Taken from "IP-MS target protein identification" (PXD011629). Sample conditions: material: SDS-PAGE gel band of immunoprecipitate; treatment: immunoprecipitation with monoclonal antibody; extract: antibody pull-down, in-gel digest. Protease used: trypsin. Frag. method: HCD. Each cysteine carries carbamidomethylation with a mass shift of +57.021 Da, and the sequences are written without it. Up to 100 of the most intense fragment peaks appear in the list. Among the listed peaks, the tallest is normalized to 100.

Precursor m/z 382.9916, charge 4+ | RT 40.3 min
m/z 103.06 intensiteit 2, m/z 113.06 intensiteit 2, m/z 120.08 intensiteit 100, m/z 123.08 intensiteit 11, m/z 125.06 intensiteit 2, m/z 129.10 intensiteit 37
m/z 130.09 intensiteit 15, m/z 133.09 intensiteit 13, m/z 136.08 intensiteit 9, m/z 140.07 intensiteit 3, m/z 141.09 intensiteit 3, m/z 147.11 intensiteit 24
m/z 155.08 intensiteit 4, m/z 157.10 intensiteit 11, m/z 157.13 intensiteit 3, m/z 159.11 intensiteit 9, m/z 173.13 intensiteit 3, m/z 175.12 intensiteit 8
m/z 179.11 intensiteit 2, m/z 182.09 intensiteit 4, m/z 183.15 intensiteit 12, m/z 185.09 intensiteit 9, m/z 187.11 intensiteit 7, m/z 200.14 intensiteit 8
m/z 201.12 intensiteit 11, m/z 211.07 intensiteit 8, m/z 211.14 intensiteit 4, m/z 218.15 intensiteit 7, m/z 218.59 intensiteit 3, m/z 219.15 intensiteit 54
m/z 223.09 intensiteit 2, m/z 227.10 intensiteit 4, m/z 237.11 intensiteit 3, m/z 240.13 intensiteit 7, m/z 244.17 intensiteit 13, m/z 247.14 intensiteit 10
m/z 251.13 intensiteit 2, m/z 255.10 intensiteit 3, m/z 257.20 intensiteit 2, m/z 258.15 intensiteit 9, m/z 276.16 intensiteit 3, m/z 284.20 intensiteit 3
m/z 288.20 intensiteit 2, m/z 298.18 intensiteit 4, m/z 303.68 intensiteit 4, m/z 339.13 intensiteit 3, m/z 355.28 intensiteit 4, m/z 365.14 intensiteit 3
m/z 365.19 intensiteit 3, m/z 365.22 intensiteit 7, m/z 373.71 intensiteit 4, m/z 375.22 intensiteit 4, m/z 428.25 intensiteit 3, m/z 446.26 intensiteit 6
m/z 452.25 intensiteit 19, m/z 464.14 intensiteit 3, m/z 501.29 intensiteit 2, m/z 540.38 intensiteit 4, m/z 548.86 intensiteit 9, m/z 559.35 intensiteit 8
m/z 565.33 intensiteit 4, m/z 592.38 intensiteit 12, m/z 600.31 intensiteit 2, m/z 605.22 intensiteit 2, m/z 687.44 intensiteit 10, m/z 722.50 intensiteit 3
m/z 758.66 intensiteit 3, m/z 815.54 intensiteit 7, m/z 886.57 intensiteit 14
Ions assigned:
147.11 → y1 +K
276.16 → y2 +E
375.22 → y3 +V
446.26 → y4 +A
559.35 → y5 +L
687.44 → y6 +K
815.54 → y7 +K
886.57 → y8 +A
548.86 → y10^2 +PL
592.38 → y11^2 +S
247.14 → b2 +VF
129.10 → y1-H2O
130.09 → y1-NH3
258.15 → y2-H2O
428.25 → y4-H2O
219.15 → a2
157.10 → int(SP-CO)
159.11 → int(VS-CO)
183.15 → int(PL-CO)
185.09 → int(SP)
187.11 → int(VS)
200.14 → int(AK)
211.14 → int(PL)
257.20 → int(KK)
284.20 → int(LAV)
298.18 → int(SPL)
120.08 → imm. F
Putative peptide: VFVSPLAKKLAVEK
Confidence: very high, 99%
Chemical formula: C73H125N17O18 | Precursor error: -1.0 ppm | Share of listed intensity explained: 66% | Backbone bonds with an ion: 11 of 13 | From protein: Dihydrolipoyllysine-residue acetyltransferase component of pyruvate dehydrogenase complex, mitochondrial (DLAT, P10515) | Precursor neutral mass: 1527.937 Da